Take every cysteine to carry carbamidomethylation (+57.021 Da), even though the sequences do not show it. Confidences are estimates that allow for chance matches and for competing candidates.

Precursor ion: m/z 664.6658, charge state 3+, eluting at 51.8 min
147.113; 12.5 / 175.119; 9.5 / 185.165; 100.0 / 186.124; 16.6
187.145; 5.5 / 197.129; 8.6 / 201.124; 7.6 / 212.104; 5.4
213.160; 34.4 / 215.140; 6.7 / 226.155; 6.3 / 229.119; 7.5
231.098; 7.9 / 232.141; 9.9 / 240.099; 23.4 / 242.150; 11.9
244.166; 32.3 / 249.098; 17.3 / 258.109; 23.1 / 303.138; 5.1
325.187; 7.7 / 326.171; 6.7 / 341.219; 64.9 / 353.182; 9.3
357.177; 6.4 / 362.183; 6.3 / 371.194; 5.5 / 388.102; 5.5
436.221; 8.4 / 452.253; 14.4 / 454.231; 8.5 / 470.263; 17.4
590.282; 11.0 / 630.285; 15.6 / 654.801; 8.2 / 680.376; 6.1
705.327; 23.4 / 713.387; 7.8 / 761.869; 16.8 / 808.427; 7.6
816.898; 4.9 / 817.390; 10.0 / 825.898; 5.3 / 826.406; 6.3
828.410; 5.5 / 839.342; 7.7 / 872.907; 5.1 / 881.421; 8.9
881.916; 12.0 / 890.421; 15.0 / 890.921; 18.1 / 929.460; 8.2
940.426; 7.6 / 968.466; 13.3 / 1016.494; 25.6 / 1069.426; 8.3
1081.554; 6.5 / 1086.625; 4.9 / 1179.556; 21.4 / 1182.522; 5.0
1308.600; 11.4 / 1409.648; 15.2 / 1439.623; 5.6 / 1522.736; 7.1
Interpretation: LVEQLTEYSTDKDEPPK
Conf.: 99%
Runners-up: n/a
Modifications: none
Molecular formula: C87H138N20O33
Calculated mass: 1990.9735 Da
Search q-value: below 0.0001
Protein: Gamma-parvin (PARVG, Q9HBI0)
Location: 179-195
Precursor neutral mass: 1990.976 Da
Order not shown by the fragments: L1-V2, K12-D13
Marked peaks:
147.113; 12.5 <y1> / 175.119; 9.5 <?> / 185.165; 100.0 <a2> / 186.124; 16.6 <?>
187.145; 5.5 <int LT-CO> / 197.129; 8.6 <int LT-H2O> / 201.124; 7.6 <int VE-CO> / 212.104; 5.4 <?>
213.160; 34.4 <b2> / 215.140; 6.7 <int LT> / 226.155; 6.3 <y2-H2O> / 229.119; 7.5 <int VE>
231.098; 7.9 <int TE> / 232.141; 9.9 <?> / 240.099; 23.4 <int EQ-H2O> / 242.150; 11.9 <int QL>
244.166; 32.3 <y2> / 249.098; 17.3 <?> / 258.109; 23.1 <int EQ> / 303.138; 5.1 <?>
325.187; 7.7 <?> / 326.171; 6.7 <?> / 341.219; 64.9 <y3> / 353.182; 9.3 <int EQL-H2O>
357.177; 6.4 <int VEQ> / 362.183; 6.3 <?> / 371.194; 5.5 <int EQL> / 388.102; 5.5 <?>
436.221; 8.4 <?> / 452.253; 14.4 <b4-H2O> / 454.231; 8.5 <?> / 470.263; 17.4 <b4>
590.282; 11.0 <y10^2> / 630.285; 15.6 <?> / 654.801; 8.2 <y11^2> / 680.376; 6.1 <?>
705.327; 23.4 <y12^2> / 713.387; 7.8 <y6> / 761.869; 16.8 <b13^2> / 808.427; 7.6 <?>
816.898; 4.9 <y14-H2O^2> / 817.390; 10.0 <b14-H2O^2> / 825.898; 5.3 <y14^2> / 826.406; 6.3 <y14^2 isotope>
828.410; 5.5 <y7> / 839.342; 7.7 <?> / 872.907; 5.1 <?> / 881.421; 8.9 <y15-H2O^2>
881.916; 12.0 <y15-H2O^2 isotope> / 890.421; 15.0 <y15^2> / 890.921; 18.1 <y15^2 isotope> / 929.460; 8.2 <y8>
940.426; 7.6 <?> / 968.466; 13.3 <?> / 1016.494; 25.6 <y9> / 1069.426; 8.3 <?>
1081.554; 6.5 <?> / 1086.625; 4.9 <?> / 1179.556; 21.4 <y10> / 1182.522; 5.0 <?>
1308.600; 11.4 <y11> / 1409.648; 15.2 <y12> / 1439.623; 5.6 <?> / 1522.736; 7.1 <b13>

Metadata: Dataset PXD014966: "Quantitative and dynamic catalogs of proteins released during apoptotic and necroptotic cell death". Source species: Homo sapiens. Experimental condition: time: 7 h; method: label-free. Digestion of the proteins employed trypsin. Acquired with HCD fragmentation.